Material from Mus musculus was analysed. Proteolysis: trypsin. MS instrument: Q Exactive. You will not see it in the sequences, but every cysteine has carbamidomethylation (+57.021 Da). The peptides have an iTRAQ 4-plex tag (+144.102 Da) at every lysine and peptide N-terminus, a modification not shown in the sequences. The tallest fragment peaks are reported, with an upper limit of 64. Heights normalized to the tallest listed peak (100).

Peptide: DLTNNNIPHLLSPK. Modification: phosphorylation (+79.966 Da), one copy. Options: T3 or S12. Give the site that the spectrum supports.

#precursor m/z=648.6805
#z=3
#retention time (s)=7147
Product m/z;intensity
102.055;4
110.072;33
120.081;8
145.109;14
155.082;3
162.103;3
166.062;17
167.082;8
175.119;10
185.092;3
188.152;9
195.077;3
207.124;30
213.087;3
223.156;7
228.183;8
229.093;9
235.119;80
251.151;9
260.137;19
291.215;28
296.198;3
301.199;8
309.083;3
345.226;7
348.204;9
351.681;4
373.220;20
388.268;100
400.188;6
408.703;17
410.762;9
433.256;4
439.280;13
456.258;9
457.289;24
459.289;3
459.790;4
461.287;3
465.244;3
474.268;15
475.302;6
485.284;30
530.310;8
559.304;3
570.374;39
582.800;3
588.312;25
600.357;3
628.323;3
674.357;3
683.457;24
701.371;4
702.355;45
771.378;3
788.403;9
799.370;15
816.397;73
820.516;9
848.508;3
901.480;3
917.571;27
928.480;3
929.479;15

b4 at 588.312, b5 at 702.355 and b6 at 816.397: consistent with S12, not with T3. The site turns out to be S12: DLTNNNIPHLLS[Phospho]PK.

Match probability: 0.99
Ions assigned: 291.22: y1 | 388.27: y2 | 260.14: b1 | 373.22: b2 | 474.27: b3 | 588.31: b4 | 702.36: b5 | 816.40: b6 | 929.48: b7 | 457.29: y3-H3PO4 | 570.37: y4-H3PO4 | 683.46: y5-H3PO4 | 820.52: y6-H3PO4 | 410.76: y6-H3PO4 2+ | 917.57: y7-H3PO4 | 459.29: y7-H3PO4 2+ | 456.26: b3-H2O | 799.37: b6-NH3 | 345.23: a2 | 674.36: a5 | 788.40: a6 | 207.12: internal PH-CO | 223.16: internal HL-CO | 229.09: internal NN | 235.12: internal PH | 251.15: internal HL | 348.20: internal IPH | 461.29: internal IPHL | 110.07: imm H | 145.11: intact tag